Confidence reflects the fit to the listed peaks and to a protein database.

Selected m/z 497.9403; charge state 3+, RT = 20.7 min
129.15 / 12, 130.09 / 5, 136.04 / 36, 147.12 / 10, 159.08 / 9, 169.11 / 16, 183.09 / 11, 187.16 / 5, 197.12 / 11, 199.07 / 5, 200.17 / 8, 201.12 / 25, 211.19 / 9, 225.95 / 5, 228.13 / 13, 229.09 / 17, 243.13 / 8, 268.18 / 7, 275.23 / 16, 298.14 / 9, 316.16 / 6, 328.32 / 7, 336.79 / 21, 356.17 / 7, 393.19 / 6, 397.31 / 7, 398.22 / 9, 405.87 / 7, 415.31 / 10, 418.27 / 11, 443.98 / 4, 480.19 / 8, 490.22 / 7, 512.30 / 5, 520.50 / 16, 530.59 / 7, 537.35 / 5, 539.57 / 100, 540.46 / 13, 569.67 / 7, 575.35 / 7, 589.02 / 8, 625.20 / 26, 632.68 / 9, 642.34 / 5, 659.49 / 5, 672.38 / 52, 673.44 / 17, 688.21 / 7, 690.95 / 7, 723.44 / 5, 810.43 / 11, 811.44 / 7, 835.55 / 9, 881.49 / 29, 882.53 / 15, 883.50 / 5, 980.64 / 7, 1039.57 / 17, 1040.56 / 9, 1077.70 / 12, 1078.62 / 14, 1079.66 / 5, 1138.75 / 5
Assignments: 147.12 (y1 +K) | 275.23 (y2 +K) | 537.35 (y4 +YV) | 723.44 (y6 +AD) | 810.43 (y7 +S) | 405.87 (y7^2+) | 881.49 (y8 +A) | 980.64 (y9 +V) | 1077.70 (y10 +P) | 539.57 (y10^2+) | 589.02 (y11^2+ +V) | 632.68 (y12^2+ +S) | 229.09 (b2 +VE) | 316.16 (b3 +S) | 415.31 (b4 +V) | 512.30 (b5 +P) | 129.15 (y1-H2O) | 211.19 (b2-H2O) | 298.14 (b3-H2O) | 201.12 (a2) | 136.04 (Y immonium) | 882.53 (y8 isotope)
Assignment: VESVPVASADYVKK
P(correct): 99%
Runners-up: nothing close
Elemental formula: C67H110N16O22 | Theoretical neutral mass: 1490.7981 Da | Mass error: +0.7 ppm | Explained intensity: 46% | Cleavages seen: 10 of 13 | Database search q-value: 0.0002 | Neutral mass: 1490.799 Da | Order not shown by the fragments: V1-E2, A9-D10, Y11-V12

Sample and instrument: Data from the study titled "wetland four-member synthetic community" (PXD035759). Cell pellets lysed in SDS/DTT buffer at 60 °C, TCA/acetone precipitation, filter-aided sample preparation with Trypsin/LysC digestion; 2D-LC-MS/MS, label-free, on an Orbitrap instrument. Conditions of this sample: organism: Ruminiclostridium cellulolyticum + Desulfovibrio vulgaris + Methanospirillum hungatei + Methanosaeta concilii; strain: H10 + Hildenborough + JF-1 + GP6; material: cells (quad-culture cell pellet); medium: modified VM medium with 10 g/L cellulose. The protein sample was treated with trypsin for digestion. Note that the data were acquired on LTQ Orbitrap Elite with HCD fragmentation. Fragment masses are of low resolution, good to about 0.5 m/z.